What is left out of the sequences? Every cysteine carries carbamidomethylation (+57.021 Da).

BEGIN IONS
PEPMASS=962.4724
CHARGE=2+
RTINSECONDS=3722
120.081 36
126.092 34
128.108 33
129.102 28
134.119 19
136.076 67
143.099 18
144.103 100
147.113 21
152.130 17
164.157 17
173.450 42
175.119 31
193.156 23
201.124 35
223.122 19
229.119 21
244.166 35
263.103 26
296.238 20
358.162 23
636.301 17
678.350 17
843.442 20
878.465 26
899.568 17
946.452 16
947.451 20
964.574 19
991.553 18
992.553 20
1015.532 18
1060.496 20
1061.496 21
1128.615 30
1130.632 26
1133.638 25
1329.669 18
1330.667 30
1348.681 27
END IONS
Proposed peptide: FDIEAGDNALTVTTTMPK
Confidence: 90%
Runners-up: n/a
Molecular formula: C83H134N20O30S
Calculated mass: 1922.9295 Da
Mass error: +0.4 ppm
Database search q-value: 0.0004
Precursor neutral mass: 1922.930 Da
Residues the ladder does not order: F1-D2, I3-A5, G6-A9, T11-V12, T13-M16
Marked peaks:
imm. F 120.081
y1-H2O+ 129.102
y1+ 147.113
y2+ 244.166
b2+ 263.103
DIE internal 358.162
y6+ 678.350
y8+ 878.465
y9+ 991.553
y9+ isotope 992.553
y13-H2O+ 1330.667
y13+ 1348.681

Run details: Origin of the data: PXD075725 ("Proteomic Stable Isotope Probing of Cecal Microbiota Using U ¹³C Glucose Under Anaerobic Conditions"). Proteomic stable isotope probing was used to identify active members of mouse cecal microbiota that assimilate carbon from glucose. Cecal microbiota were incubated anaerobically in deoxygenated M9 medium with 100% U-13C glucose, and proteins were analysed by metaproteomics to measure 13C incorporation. The sample: organism: mouse cecal microbiota; treatment: 100% U-13C glucose labelling; medium: deoxygenated M9 medium with 0.3 g/L sodium thioglycolate; setting: anaerobic incubation. Cleaved with trypsin. Spectra were recorded on Orbitrap Fusion Lumos using HCD fragmentation.